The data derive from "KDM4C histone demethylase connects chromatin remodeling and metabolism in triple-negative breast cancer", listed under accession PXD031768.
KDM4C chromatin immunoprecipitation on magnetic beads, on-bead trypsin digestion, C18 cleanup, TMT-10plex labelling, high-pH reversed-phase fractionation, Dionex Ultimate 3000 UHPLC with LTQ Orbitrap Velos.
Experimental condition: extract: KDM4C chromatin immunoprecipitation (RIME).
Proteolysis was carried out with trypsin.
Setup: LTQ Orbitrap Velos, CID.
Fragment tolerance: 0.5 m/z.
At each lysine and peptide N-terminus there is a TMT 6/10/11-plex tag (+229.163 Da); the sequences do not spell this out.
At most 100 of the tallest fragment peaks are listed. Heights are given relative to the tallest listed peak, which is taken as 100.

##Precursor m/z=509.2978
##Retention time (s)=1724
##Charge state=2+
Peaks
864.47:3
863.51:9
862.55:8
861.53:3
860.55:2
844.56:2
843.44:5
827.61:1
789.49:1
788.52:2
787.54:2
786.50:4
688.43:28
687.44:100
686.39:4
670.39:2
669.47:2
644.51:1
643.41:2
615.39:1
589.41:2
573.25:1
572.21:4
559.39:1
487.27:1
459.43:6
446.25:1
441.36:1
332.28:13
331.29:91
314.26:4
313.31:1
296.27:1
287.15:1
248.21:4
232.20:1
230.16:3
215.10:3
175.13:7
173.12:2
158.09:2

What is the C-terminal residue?
Arginine, symbol R.

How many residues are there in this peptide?
It has 7 residues.

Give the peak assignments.
m/z 158.09: y1-NH3
m/z 175.13: y1
m/z 232.20: y2
m/z 314.26: y3-NH3
m/z 331.29: y3 or b1
m/z 459.43: b2
m/z 687.44: y6
m/z 688.43: y6 iso1
m/z 786.50: b5
m/z 787.54: b5 iso1
m/z 843.44: b6
m/z 844.56: b6 iso1

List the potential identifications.
TQIDVGR, high, 99%

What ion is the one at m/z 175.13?
Peak m/z 175.13 -> y1: the last residue (R), charge 1+.